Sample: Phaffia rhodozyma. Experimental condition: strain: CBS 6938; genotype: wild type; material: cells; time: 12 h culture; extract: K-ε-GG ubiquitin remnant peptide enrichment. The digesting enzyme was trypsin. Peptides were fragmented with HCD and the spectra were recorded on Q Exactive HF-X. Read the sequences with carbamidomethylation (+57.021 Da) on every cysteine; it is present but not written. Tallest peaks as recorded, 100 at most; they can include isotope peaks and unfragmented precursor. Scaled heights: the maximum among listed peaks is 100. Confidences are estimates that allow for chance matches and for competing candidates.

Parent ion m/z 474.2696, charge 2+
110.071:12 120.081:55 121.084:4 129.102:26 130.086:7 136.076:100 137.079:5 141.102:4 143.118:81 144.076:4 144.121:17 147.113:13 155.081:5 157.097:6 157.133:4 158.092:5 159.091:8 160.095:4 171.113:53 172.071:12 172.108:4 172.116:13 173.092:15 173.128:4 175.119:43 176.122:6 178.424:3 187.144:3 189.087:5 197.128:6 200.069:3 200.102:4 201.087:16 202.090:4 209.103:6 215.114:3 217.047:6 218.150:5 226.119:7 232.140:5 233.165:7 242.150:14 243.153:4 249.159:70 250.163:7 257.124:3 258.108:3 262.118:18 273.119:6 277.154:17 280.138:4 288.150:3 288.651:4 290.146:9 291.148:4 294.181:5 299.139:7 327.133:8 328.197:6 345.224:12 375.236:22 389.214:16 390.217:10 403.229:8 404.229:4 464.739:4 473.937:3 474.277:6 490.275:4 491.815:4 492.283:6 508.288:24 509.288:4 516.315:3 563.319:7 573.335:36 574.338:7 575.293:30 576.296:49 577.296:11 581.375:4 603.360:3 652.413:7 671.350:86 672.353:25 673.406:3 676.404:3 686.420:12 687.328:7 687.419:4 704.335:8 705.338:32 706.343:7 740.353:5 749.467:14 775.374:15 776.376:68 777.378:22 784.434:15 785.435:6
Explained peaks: 120.081 = Imm-F, 121.084 = Imm-F iso1, 129.102 = y1-H2O, 130.086 = y1-NH3, 147.113 = y1, 218.150 = y2, 262.118 = b3, 328.197 = y4-H2O, 403.229 = y5, 404.229 = y5 iso1, 516.315 = y6, 573.335 = y7, 574.338 = y7 iso1, 686.420 = y8, 687.419 = y8 iso1
Peptide call: GGFLGLGGAAK (prob. 90%)
Elemental formula: C43H70N12O12
Bond coverage: 6 of 10
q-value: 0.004
Precursor neutral mass: 946.525 Da
Stretches of unproven order: G1-F3, G7-A9
Probable co-eluting peptide: YLYYLGR/2 at m/z 474.25, with 175.119 = y1, 232.140 = y2, 277.154 = b2, 345.224 = y3, 508.288 = y4, 671.350 = y5, 784.434 = y6